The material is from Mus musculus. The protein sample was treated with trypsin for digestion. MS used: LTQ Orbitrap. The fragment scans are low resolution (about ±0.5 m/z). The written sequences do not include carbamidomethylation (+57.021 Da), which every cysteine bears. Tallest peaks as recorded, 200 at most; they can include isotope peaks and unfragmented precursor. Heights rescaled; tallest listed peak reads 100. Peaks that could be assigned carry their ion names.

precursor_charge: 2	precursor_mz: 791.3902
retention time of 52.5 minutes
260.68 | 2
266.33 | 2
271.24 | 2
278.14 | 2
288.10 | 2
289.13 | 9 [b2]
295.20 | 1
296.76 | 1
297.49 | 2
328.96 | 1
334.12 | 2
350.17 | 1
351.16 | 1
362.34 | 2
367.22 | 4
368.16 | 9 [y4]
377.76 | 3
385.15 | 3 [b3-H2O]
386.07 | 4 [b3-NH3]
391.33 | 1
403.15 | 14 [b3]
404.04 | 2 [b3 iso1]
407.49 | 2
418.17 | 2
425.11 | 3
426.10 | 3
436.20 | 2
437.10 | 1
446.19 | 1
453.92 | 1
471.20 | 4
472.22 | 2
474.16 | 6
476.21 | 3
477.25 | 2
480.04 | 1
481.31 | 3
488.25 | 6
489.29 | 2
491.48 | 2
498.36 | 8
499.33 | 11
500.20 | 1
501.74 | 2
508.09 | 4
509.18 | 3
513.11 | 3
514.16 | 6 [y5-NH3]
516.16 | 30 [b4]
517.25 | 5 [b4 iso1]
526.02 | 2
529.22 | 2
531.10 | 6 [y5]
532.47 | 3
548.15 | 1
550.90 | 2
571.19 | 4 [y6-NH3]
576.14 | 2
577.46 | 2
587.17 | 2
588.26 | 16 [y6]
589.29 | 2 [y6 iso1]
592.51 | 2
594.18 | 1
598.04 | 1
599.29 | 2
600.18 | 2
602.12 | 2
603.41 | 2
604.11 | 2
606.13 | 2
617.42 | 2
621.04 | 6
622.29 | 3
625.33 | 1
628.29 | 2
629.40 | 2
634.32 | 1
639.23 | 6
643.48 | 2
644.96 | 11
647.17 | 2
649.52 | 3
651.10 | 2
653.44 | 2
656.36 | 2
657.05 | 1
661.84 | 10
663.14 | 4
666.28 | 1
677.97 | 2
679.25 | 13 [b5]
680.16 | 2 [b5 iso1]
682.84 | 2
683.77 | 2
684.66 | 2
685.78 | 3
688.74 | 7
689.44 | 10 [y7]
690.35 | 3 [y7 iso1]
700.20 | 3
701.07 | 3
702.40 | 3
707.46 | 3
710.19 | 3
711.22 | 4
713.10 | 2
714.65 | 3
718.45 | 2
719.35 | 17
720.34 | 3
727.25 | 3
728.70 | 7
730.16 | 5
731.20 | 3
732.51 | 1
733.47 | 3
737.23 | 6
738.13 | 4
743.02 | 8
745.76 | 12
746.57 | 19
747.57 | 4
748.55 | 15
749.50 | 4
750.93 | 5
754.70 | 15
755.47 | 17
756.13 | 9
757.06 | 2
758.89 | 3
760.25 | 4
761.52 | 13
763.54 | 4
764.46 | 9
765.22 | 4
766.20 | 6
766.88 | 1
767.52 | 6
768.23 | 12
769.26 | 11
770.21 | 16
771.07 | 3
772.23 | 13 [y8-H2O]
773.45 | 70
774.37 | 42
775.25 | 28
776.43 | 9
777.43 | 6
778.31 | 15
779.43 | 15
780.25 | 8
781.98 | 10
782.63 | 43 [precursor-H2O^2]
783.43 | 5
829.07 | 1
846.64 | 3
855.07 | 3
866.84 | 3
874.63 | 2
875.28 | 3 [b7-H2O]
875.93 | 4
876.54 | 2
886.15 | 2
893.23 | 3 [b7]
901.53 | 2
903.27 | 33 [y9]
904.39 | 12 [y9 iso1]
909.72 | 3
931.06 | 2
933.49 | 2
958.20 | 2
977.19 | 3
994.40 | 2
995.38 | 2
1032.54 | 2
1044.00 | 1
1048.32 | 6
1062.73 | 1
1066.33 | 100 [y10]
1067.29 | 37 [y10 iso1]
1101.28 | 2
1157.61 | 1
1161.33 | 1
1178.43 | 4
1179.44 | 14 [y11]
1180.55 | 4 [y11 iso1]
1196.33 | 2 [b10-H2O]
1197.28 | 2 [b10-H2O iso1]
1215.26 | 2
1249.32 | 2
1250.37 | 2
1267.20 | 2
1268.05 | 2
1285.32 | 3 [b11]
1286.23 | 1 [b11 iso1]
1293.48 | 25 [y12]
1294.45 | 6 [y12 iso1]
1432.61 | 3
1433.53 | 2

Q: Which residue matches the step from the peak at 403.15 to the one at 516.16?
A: A gap of 113.01 fits leucine or isoleucine (L/I), residue mass 113.08.

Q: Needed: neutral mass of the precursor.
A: Result 1580.766 Da; calc: (m/z − 1.00728) × 2.

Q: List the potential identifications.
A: CQNIYLTTGYAGSK(+6)
How sure: 0.99

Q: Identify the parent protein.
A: NF-kappa-B-repressing factor (Nkrf, Q8BY02), residues 246 to 259.

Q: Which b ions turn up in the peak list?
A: b2, b3, b4, b5, b7 and b11.

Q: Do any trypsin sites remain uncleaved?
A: No site was missed.

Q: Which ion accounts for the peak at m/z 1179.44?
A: Ion: y11. m/z: 1179.44. Corresponds to the last 11 residues (IYLTTGYAGSK), charge 1+.